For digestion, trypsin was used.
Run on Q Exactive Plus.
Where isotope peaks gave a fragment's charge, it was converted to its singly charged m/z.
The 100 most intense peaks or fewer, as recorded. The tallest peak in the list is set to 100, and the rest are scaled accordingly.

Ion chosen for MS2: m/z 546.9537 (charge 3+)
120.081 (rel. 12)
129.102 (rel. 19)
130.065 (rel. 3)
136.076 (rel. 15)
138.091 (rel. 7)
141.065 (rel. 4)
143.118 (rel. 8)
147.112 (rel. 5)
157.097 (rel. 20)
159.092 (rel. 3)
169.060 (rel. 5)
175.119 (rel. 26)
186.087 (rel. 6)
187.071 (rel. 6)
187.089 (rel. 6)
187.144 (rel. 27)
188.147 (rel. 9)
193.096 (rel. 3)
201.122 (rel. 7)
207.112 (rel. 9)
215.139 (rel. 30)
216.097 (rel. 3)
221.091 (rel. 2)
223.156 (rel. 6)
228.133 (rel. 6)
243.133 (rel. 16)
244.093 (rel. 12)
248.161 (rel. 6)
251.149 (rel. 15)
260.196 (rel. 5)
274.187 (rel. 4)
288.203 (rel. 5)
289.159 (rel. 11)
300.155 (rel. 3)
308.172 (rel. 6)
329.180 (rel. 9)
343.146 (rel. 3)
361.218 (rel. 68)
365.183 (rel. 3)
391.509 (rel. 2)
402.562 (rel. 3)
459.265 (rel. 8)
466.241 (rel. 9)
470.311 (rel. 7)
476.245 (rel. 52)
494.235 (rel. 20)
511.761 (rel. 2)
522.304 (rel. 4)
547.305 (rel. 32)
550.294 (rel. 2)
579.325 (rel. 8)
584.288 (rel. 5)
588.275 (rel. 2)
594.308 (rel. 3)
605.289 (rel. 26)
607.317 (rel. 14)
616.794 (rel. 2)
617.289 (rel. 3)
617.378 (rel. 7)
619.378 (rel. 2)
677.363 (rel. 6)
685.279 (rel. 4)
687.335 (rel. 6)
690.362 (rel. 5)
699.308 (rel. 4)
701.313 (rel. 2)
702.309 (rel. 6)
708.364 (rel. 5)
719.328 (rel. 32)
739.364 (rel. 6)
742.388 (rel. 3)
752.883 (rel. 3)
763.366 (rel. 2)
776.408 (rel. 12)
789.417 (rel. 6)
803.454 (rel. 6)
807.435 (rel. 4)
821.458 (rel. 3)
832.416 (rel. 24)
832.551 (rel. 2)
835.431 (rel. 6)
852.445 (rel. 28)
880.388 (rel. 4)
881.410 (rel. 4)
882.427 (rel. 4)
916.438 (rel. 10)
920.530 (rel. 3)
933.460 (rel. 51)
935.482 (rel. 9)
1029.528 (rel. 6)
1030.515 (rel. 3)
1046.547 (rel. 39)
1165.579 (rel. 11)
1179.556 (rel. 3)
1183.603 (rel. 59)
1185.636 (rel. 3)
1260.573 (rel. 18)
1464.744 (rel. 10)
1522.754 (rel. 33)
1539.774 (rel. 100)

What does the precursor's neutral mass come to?
1637.839 Da, from (m/z − 1.00728) × 3.

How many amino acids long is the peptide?
Residues: 15.

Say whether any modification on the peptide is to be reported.
Yes, the following: deamidation on N12.

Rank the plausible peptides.
#1 VGEGIHLTLNEN[+0.9840]SVR [0.99]

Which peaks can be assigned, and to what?
1539.774 y14 | 361.218 y3 | 1183.603 y10 | 476.245 y4 | 933.460 y8 | 1046.547 y9 | 1522.754 y14-NH3 | 719.328 y6 | 215.139 int. LT | 187.144 int. LT-CO | 175.119 y1 | 605.289 y5 | 832.416 y7 | 157.097 b2 | 129.102 a2 | 251.149 int. IH | 244.093 int. NE | 1464.744 b14 | 916.438 y8-NH3 | 188.147 int. LT-CO isotope | 329.180 int. TLN | 308.172 int. GIH | 187.071 int. GE | 223.156 int. IH-CO | 1029.528 y9-NH3 | 702.309 y6-NH3 | 789.417 b8-H2O | 677.363 y12 2+ | 228.133 int. LN | 169.060 int. GE-H2O | 807.435 b8 | 274.187 y2 | 216.097 int. NE-CO | 300.155 int. EGI | 701.313 y6-H2O

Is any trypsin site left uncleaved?
Missed sites: 0.

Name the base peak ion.
The annotation at m/z 1539.774 is y14, which stands for the last 14 residues (GEGIHLTLNENSVR), charge 1+.

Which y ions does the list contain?
y1, y2, y3, y4, y5, y6, y7, y8, y9, y10, y12 and y14.